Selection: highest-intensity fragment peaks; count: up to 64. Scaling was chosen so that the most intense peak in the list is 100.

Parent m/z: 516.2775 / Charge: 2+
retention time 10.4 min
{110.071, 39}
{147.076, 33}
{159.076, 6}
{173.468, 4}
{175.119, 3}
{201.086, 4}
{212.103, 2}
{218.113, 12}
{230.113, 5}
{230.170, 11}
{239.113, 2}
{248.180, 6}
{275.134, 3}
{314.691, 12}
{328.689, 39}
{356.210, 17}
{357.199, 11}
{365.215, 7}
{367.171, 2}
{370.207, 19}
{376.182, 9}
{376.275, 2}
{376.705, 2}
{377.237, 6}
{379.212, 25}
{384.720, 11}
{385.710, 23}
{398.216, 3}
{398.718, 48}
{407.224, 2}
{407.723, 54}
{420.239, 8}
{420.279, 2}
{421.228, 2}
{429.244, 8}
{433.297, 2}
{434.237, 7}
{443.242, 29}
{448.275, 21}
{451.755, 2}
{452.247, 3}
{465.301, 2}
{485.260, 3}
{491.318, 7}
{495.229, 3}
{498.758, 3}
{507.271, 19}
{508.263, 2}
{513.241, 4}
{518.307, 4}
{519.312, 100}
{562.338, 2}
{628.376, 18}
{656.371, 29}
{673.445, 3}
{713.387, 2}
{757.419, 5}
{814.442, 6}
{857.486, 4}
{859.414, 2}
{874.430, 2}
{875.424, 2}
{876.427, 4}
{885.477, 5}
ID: (+229.16)-FAAHTGAQ (confident)
Formula: C43[13C]4H71N12[15N]O13; Theoretical neutral mass: 1030.5399 Da; Precursor mass error: +0.5 ppm; Explained intensity: 78%; Bond coverage: 7 of 7; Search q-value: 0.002; Protein match: Small ribosomal subunit protein uS2 (RPS0, G0RYF9); Protein positions: 92-99; Specificity: one end was not made by the enzyme
Identified fragments:
{110.071, 39} (immonium H)
{147.076, 33} (y1)
{159.076, 6} (int. TG)
{173.468, 4} (n/a)
{175.119, 3} (n/a)
{201.086, 4} (y2-17)
{212.103, 2} (int. TGA-18)
{218.113, 12} (y2)
{230.113, 5} (int. TGA)
{230.170, 11} (whole tag)
{239.113, 2} (int. HT)
{248.180, 6} (n/a)
{275.134, 3} (y3)
{314.691, 12} (n/a)
{328.689, 39} (b4(2+))
{356.210, 17} (n/a)
{357.199, 11} (n/a)
{365.215, 7} (n/a)
{367.171, 2} (int. AHTG)
{370.207, 19} (b5-18(2+))
{376.182, 9} (y4)
{376.275, 2} (n/a)
{376.705, 2} (n/a)
{377.237, 6} (b1)
{379.212, 25} (b5(2+))
{384.720, 11} (n/a)
{385.710, 23} (n/a)
{398.216, 3} (n/a)
{398.718, 48} (b6-18(2+))
{407.224, 2} (n/a)
{407.723, 54} (b6(2+))
{420.239, 8} (n/a)
{420.279, 2} (a2)
{421.228, 2} (n/a)
{429.244, 8} (n/a)
{433.297, 2} (n/a)
{434.237, 7} (b7-18(2+))
{443.242, 29} (b7(2+))
{448.275, 21} (b2)
{451.755, 2} (n/a)
{452.247, 3} (n/a)
{465.301, 2} (n/a)
{485.260, 3} (n/a)
{491.318, 7} (a3)
{495.229, 3} (y5-18)
{498.758, 3} (n/a)
{507.271, 19} (precursor-18(2+))
{508.263, 2} (n/a)
{513.241, 4} (y5)
{518.307, 4} (n/a)
{519.312, 100} (b3)
{562.338, 2} (n/a)
{628.376, 18} (a4)
{656.371, 29} (b4)
{673.445, 3} (n/a)
{713.387, 2} (n/a)
{757.419, 5} (b5)
{814.442, 6} (b6)
{857.486, 4} (a7)
{859.414, 2} (n/a)
{874.430, 2} (n/a)
{875.424, 2} (n/a)
{876.427, 4} (n/a)
{885.477, 5} (b7)

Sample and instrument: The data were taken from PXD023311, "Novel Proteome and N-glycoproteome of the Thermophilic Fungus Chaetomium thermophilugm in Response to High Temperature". Taxonomy: Thermochaetoides thermophila. The digestion used trypsin. Fragmentation by HCD; spectra measured on Q Exactive Plus.